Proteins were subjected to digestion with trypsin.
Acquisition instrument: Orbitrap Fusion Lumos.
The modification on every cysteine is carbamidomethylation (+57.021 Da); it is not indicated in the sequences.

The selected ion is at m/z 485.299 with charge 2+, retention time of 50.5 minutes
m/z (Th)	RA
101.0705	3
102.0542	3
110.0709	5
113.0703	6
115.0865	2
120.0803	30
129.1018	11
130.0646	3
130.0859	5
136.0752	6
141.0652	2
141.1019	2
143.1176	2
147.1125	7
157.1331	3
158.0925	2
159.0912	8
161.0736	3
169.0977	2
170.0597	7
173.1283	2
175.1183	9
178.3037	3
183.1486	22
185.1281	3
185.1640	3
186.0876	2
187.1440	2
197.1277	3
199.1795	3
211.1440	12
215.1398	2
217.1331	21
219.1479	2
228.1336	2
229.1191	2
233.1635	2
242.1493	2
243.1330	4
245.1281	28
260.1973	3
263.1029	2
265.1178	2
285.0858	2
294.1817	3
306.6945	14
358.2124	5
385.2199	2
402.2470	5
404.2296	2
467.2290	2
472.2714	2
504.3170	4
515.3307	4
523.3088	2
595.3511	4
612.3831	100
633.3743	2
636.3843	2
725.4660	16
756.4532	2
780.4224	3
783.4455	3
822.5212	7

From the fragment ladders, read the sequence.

The precursor sits at m/z 485.299 with charge 2+, so the neutral mass is 968.583 Da.

y ions read from the C-terminal end; the starting point is water plus a proton (19.018):
y1 175.1183: +156.1005 = R
y3 402.2470: +227.1287 = maybe A + R, or L/I + N, or Q + V; order not shown
y4 515.3307: +113.0837 = L/I
y5 612.3831: +97.0524 = P
y6 725.4660: +113.0829 = L/I
y7 822.5212: +97.0552 = P
From the last y ion to the intact peptide (MH+): 147.07 = F

The b series goes from the N-terminus, and its starting value is a proton (1.007):
b2 245.1281: +244.1208 = maybe F + P, or L/I + M; order not shown
b3 358.2124: +113.0843 = L/I

Sequence with mass gaps: FPLPL(227.1287 Da)R. Read L as L or I.

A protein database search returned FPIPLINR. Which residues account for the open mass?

IN accounts for the 227.1287 gap (calc. 227.127).
Total: 968.581 Da calculated, 968.583 Da from the precursor.

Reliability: 0.99
Assignments: 175.1183 is y_1 | 402.2470 is y_3 | 515.3307 is y_4 | 612.3831 is y_5 | 306.6945 is y_5²⁺ | 725.4660 is y_6 | 822.5212 is y_7 | 245.1281 is b_2 | 358.2124 is b_3 | 158.0925 is y_1-NH3 | 385.2199 is y_3-NH3 | 595.3511 is y_5-NH3 | 217.1331 is a_2 | 183.1486 is internal PI-CO | 211.1440 is internal PI | 228.1336 is internal IN | 120.0803 is immonium F